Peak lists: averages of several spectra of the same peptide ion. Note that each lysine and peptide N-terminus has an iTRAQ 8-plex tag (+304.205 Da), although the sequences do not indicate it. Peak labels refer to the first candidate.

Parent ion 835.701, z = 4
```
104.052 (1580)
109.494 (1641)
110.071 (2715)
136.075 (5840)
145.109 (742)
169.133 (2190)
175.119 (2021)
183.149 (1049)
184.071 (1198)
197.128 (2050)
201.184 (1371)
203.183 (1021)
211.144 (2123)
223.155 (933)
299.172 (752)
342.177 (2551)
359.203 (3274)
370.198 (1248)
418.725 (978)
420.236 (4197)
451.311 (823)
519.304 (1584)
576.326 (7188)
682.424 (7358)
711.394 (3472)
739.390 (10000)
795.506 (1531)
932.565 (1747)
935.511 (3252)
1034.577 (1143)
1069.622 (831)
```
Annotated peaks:
- 739.390: b4
- 682.424: y6
- 576.326: b3
- 136.075: immonium Y
- 420.236: b1
- 711.394: a4
- 359.203: y3
- 935.511: b6
- 110.071: immonium H
- 342.177: y3-NH3
- 169.133: int PV-CO
- 211.144: int IP
- 197.128: int PV
- 175.119: y1
- 932.565: y8
- 519.304: b2
- 104.052: immonium M
- 795.506: y7
- 1034.577: b7
- 183.149: int IP-CO
- 1069.622: y9
- 299.172: int GVAA
Ranking:
- DVGYPVVMGSGVAAASTYLQHHIPLIPSR	0.90
Formula: C144[13C]7H239N40[15N]O42S; Calculated monoisotopic mass: 3338.7752 Da; Matched intensity: 87%; Residues whose order the peaks leave open: P5-V6, M8-Q20, P24-I26, P27-S28

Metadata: The sample was taken from Arabidopsis thaliana. Fragmented by HCD.